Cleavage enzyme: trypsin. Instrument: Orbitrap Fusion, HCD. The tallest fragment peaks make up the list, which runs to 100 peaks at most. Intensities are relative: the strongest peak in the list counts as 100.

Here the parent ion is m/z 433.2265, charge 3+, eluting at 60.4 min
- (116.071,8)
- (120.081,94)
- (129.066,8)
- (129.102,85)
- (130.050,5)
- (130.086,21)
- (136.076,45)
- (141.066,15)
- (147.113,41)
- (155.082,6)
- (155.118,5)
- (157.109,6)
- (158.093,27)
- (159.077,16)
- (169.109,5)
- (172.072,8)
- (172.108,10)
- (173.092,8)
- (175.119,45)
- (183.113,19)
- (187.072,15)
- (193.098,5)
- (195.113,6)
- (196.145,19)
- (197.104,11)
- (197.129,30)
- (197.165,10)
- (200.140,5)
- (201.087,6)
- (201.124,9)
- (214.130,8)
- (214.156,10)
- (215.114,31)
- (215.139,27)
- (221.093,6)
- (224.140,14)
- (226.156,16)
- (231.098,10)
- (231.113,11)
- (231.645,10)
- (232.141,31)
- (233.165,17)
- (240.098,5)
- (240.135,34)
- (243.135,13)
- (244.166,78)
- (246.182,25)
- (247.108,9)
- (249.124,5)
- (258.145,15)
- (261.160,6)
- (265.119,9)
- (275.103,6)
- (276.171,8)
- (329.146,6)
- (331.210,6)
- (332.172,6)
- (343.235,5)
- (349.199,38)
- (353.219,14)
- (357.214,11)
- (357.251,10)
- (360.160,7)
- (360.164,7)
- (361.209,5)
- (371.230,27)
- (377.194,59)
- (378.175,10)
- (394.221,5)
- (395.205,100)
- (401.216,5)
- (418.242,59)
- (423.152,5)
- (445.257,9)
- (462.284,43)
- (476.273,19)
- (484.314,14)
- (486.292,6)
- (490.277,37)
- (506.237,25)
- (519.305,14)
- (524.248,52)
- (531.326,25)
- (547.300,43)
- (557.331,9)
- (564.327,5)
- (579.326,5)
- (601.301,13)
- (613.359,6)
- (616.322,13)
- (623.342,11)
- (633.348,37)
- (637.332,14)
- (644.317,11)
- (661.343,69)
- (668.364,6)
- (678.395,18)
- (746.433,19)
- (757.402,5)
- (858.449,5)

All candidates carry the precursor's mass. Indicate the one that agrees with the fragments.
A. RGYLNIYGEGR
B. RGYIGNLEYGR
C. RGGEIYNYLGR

RGYIGNLEYGR, candidate B. How many b and y ions match? 5 for A, 10 for B and 3 for C.

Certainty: very strong
Peak identities: 175.119 y1+ | 232.141 y2+ | 395.205 y3+ | 524.248 y4+ | 637.332 y5+ | 214.130 b2+ | 377.194 b3+ | 490.277 b4+ | 547.300 b5+ | 661.343 b6+ | 157.109 y1-H2O+ | 158.093 y1-NH3+ | 215.114 y2-NH3+ | 378.175 y3-NH3+ | 506.237 y4-H2O+ | 197.104 b2-NH3+ | 360.164 b3-NH3+ | 644.317 b6-NH3+ | 757.402 b7-NH3+ | 349.199 a3+ | 462.284 a4+ | 519.305 a5+ | 633.348 a6+ | 136.076 Y immonium